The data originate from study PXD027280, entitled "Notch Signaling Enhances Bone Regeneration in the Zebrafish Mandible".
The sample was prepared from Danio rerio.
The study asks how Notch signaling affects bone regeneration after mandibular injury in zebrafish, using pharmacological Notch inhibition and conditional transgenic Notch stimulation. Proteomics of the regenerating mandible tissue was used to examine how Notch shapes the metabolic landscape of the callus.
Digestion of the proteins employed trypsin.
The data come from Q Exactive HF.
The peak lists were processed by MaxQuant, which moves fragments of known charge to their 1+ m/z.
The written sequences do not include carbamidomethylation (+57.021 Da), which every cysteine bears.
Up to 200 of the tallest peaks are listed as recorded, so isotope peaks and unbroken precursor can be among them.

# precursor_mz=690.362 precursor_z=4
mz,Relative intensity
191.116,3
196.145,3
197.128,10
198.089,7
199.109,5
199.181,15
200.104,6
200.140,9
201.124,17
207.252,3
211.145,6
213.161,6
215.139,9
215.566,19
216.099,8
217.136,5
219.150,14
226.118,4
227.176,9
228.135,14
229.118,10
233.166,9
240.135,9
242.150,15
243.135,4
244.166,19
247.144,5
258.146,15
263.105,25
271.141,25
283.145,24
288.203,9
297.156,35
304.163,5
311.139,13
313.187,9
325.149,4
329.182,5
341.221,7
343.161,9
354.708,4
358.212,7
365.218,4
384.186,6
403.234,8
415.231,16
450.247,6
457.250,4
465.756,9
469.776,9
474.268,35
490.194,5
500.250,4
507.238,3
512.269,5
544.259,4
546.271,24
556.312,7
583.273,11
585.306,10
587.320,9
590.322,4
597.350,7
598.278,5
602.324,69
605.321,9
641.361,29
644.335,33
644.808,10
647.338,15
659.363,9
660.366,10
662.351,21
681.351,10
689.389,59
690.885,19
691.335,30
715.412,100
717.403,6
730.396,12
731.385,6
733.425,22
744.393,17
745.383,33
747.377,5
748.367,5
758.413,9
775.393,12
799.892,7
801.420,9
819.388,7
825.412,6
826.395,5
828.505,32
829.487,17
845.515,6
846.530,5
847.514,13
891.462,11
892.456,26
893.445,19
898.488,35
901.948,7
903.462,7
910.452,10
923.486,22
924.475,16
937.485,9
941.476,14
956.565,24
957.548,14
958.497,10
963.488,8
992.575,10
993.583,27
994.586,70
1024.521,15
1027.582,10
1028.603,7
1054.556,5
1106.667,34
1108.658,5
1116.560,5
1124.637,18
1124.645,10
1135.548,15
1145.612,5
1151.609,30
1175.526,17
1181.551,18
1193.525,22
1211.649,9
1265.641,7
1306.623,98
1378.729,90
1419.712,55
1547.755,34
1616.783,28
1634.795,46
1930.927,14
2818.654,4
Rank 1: TPAHNTHSPSYLLQSPAQILQAVER
Certainty: 99%
PTMs: none; Calculated monoisotopic mass: 2757.4198 Da; Matched intensity: 34%; Backbone bonds with an ion: 14 of 24; Organism: Danio rerio; Neutral mass: 2757.419 Da
Peak annotations:
b2+: 199.109
a3+: 242.150
int(PAQ): 297.156
y2+: 304.163
int(AQI): 313.187
int(LQS): 329.182
y6++: 358.212
int(QSPA): 384.186
y3+: 403.234
y4-NH3+: 457.250
y8-H2O++: 469.776
y4+: 474.268
y5-NH3+: 585.306
y5+: 602.324
b12-H2O++: 644.808
y6+: 715.412
y7+: 828.505
b17-NH3++: 893.445
b17++: 901.948
y8+: 956.565
y9+: 1027.582
y10+: 1124.645
b11-H2O+: 1175.526
b11+: 1193.525
b12+: 1306.623
b13+: 1419.712
b14+: 1547.755
b15-H2O+: 1616.783
b15+: 1634.795
b18+: 1930.927